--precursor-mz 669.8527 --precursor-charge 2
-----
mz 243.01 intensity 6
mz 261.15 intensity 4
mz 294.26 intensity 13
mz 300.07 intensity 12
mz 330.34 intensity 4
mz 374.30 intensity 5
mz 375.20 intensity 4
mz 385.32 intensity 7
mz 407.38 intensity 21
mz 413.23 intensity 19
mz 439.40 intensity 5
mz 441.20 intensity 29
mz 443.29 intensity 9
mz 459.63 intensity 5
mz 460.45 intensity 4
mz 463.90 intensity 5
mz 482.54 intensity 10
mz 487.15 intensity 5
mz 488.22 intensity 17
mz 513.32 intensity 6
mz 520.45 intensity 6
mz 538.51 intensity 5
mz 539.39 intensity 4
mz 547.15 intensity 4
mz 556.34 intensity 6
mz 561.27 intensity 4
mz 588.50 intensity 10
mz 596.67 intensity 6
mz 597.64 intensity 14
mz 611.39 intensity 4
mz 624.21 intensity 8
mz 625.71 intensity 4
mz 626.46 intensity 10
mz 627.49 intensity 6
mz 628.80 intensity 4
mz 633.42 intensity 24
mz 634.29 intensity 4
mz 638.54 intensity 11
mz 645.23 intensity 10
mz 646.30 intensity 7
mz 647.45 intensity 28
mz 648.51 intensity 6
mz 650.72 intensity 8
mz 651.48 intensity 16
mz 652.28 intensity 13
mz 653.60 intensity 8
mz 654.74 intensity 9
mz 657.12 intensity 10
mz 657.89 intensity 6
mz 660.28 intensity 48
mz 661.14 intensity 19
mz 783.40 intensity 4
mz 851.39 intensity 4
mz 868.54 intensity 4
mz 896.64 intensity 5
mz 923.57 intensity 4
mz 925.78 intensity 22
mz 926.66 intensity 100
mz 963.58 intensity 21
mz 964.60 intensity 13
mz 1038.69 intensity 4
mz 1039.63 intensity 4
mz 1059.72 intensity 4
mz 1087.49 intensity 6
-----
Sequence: LGELPSWIMMR[Label:13C(6)] (prob. 0.95)
Modified residues: a heavy SILAC label on R11
Theoretical neutral mass: 1337.6931 Da
Bonds covered: 4 of 10
Species: Mus musculus
Measured neutral mass: 1337.691 Da
Order not fixed by the main ion series: L1-E3, P5-W7, M9-R11
Assigned peaks:
ion	m/z
y(3)	443.29
y(4)	556.34
y(7)	926.66
y(7)++	463.90
y(8)	1039.63
y(8)++	520.45
b(3)	300.07
b(4)	413.23
b(7)	783.40
b(8)	896.64
y(2)-H2O	294.26
a(4)	385.32
a(8)	868.54

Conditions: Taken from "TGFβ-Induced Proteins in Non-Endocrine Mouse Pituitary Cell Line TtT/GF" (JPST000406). The sample was prepared from Mus musculus. Sample details: strain: TtT/GF; material: cultured cells; silac mix: vehicle (light) and SB431542 TGFβ receptor I inhibitor (heavy); fraction: fraction 11. Protein digestion was performed with trypsin. The mass spectrometer was LTQ Orbitrap. Fragment tolerance: 0.5 m/z.